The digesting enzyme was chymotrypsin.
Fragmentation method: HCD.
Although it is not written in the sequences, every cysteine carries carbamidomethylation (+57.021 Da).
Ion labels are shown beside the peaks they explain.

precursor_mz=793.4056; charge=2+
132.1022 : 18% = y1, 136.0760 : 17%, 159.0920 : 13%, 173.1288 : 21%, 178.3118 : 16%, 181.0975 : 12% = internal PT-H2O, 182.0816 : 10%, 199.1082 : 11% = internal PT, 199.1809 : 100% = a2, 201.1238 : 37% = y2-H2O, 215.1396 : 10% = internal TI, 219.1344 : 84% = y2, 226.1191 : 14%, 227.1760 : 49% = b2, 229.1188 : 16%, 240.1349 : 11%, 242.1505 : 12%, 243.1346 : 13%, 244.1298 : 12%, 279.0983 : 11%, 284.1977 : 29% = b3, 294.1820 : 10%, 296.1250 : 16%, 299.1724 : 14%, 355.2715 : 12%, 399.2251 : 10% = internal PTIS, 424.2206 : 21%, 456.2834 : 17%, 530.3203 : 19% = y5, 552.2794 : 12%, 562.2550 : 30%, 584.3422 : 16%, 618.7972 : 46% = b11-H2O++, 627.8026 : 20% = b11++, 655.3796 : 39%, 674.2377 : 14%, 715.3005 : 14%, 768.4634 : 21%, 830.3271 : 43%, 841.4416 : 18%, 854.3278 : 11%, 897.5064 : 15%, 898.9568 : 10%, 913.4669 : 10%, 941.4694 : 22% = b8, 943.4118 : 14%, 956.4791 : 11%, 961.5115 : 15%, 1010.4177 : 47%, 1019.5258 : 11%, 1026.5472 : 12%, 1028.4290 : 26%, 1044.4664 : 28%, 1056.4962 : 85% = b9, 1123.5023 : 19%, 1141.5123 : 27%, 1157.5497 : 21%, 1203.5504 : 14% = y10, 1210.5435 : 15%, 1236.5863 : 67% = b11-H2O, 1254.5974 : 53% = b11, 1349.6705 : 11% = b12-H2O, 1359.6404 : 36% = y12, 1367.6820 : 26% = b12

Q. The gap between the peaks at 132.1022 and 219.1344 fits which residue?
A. Gap: 87.0322 | Match: serine (S) | Residue mass: 87.0320

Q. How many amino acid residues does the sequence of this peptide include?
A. Residue count: 14.

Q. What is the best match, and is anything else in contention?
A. IIGVNCHFDPTISL
Probability: 0.99
Close rivals: -

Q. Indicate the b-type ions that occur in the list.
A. b2, b3, b8, b9, b11 and b12.

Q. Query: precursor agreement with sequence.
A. The deviation from the calculated m/z of 793.4058 is -0.2 ppm.